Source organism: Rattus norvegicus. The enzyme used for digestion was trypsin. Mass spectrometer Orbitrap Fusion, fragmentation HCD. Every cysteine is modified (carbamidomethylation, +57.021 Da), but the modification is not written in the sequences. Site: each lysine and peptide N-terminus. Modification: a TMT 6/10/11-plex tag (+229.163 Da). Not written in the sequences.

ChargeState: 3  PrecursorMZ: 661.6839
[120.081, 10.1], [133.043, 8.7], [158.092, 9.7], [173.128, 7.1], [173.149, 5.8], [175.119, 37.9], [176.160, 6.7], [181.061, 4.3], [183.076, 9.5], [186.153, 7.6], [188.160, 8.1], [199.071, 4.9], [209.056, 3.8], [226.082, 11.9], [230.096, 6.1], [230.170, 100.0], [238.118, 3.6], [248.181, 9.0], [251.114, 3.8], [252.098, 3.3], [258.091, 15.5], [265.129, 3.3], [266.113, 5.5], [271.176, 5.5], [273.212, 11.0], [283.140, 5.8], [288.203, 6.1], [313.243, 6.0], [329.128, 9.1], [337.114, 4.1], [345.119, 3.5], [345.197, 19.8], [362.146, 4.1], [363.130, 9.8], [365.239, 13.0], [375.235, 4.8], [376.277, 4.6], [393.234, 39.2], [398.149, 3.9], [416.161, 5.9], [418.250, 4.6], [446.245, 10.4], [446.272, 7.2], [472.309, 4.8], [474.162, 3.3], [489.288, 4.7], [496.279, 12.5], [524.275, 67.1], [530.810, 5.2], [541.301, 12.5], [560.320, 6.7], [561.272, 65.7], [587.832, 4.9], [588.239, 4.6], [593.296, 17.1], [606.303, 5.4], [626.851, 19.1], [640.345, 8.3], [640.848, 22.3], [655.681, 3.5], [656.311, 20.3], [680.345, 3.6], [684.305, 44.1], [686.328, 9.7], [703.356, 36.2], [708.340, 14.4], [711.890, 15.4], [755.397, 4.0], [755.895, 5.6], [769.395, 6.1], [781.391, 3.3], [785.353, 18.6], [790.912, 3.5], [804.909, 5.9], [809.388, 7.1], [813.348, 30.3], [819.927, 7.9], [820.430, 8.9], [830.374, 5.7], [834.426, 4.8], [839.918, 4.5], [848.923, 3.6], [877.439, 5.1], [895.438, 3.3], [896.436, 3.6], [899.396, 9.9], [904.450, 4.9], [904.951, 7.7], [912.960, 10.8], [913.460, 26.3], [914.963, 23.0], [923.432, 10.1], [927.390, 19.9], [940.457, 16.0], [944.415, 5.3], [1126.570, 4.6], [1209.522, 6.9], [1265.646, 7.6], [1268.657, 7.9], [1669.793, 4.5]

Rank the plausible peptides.
DTDFTNKPCASLR 99%

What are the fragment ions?
| m/z | ion |
|---|---|
| 230.170 | tag ion |
| 561.272 | b3 |
| 175.119 | y1 |
| 703.356 | y6 |
| 640.848 | b7++ |
| 345.197 | b1 |
| 711.890 | y10++ |
| 708.340 | b4 |
| 446.245 | b2 |
| 923.432 | b6 |
| 120.081 | immonium F |
| 686.328 | y6-NH3 |
| 158.092 | y1-NH3 |
| 329.128 | internal PCA |
| 820.430 | y12++ iso1 |
| 133.043 | immonium C(cam) |
| 819.927 | y12++ |
| 446.272 | y4 |
| 809.388 | b5 |
| 288.203 | y2 |
| 769.395 | b9++ |
| 416.161 | internal PCAS |
| 804.909 | b10++ |
| 271.176 | y2-NH3 |
| 606.303 | y5 |
| 530.810 | y7++ |
| 587.832 | y8++ |
| 375.235 | y3 |
| 418.250 | a2 |
| 839.918 | b11-NH3++ |
| 896.436 | a6 iso1 |
| 680.345 | a4 |
| 655.681 | precursor-H2O+++ |
| 895.438 | a6 |
| 781.391 | a5 |

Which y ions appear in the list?
y1, y2, y3, y4, y5, y6, y7, y8, y10 and y12.

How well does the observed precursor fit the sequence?
The calculated value is m/z 661.6838, and the resulting error is +0.1 ppm.

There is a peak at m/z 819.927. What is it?
The peak at m/z 819.927 belongs to y12++, i.e. the last 12 residues (TDFTNKPCASLR), charge 2+.

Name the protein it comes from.
EH domain binding protein 1 (Ehbp1, F1LVX2), residues 770 to 782; it is shared, with other genes numbering 1.